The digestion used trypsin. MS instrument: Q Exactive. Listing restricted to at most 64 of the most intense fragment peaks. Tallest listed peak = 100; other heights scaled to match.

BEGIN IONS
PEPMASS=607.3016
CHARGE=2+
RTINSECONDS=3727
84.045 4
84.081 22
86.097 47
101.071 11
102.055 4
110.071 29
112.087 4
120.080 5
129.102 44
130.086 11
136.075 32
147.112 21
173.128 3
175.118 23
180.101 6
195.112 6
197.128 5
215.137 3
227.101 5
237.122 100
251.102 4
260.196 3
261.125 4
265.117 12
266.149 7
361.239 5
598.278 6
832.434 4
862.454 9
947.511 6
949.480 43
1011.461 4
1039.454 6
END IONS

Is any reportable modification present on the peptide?
None to report.

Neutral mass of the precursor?
First m/z − 1.00728, then × 2: 1212.589 Da.

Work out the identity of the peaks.
237.122 a(2), 86.097 L/I immonium, 129.102 y(1)-H2O, 949.480 y(9), 136.075 Y immonium, 84.081 K-NH3 immonium, 147.112 y(1), 265.117 b(2), 130.086 y(1)-NH3, 862.454 y(8), 197.128 internal TI-H2O, 361.239 y(3), 251.102 internal YS, 215.137 internal TI, 260.196 y(2)

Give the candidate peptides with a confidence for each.
TYSGTDIDTIK (secure)

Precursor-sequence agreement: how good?
Taking 607.3010 as the calculated m/z, the error equals +1.0 ppm.

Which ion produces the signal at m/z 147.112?
The signal at m/z 147.112 corresponds to y(1), namely the last residue (K), charge 1+.

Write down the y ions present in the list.
y1, y2, y3, y8 and y9.

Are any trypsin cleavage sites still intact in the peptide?
No site was missed.